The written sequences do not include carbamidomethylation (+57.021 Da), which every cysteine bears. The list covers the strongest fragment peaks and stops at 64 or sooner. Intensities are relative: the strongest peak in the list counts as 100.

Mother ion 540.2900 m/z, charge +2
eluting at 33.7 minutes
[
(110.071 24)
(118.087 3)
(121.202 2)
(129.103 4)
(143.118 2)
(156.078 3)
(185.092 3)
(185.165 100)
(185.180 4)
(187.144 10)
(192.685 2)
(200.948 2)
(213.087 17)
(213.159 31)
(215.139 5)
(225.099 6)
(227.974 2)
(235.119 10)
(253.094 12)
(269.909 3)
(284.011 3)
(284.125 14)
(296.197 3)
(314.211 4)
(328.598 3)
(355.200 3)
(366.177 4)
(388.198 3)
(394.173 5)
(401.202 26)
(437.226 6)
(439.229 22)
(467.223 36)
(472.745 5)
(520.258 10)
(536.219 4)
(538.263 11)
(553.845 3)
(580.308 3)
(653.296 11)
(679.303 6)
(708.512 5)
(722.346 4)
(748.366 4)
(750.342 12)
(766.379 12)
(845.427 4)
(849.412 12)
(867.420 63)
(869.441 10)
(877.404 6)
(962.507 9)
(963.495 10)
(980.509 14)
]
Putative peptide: VLTLDHPDAV
Chance of being right: 99%
Backbone bonds with an ion: 7 of 9 | From protein: Geranylgeranyl pyrophosphate synthase (GGPS1, O95749) | Observed mass: 1078.565 Da | Order not shown by the fragments: P7-A9
Fragment annotation: 185.17 is a2+, 867.42 is y8+, 467.22 is int. TLDH, 213.16 is b2+, 401.20 is y4+, 110.07 is immonium H, 213.09 is int. PD, 284.13 is int. PDA, 980.51 is y9+, 766.38 is y7+, 253.09 is int. DH, 849.41 is y8-H2O+, 538.26 is y5+, 653.30 is y6+, 187.14 is int. LT-CO, 520.26 is y5-H2O+, 235.12 is int. HP, 962.51 is b9+, 437.23 is b8-H2O++, 225.10 is int. DH-CO, 472.75 is b9-H2O++, 215.14 is int. LT, 748.37 is y7-H2O+, 314.21 is b3+, 366.18 is int. LDH, 118.09 is y1+, 296.20 is b3-H2O+, 185.09 is int. PD-CO

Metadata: Biological source: Homo sapiens. MS/MS fragmentation: HCD.